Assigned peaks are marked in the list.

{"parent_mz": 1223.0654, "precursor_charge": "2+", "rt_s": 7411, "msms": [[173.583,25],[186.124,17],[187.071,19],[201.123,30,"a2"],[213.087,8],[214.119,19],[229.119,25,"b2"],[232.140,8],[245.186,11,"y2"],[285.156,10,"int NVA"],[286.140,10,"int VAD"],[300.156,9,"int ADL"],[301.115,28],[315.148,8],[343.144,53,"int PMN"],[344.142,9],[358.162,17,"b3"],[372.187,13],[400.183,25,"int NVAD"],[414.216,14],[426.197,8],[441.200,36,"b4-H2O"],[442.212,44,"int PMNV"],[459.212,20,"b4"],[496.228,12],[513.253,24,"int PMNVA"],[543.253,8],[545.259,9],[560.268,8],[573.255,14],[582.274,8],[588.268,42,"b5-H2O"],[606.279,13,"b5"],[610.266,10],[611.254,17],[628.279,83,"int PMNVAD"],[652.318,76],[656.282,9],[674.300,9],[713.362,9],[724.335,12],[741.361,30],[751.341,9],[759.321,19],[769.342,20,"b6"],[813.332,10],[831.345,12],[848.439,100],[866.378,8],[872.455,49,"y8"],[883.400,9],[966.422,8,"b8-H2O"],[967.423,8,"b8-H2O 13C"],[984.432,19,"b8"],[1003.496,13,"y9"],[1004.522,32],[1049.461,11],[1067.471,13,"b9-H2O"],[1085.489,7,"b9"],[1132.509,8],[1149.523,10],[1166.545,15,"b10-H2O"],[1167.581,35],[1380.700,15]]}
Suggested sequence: DIETFYNTTVEEMPMNVADLI, 0.99
Modifications: none | Molecular formula: C107H165N23O38S2 | Explained intensity: 47% | Bond coverage: 10 of 20 | Protein: Eukaryotic initiation factor 4A-II (Eif4a2, P10630) | Protein positions: 387-407 | Measured neutral mass: 2444.116 Da

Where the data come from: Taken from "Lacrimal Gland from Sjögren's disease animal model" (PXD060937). Taxon: Mus musculus. Recorded for this sample: material: lacrimal gland; strain: BALB/c; health: healthy control; time: 38 weeks of age; extract: urea lysate, S-Trap tryptic digest. The proteins had been digested by trypsin. Acquisition details: instrument Orbitrap Fusion ETD, fragmentation HCD.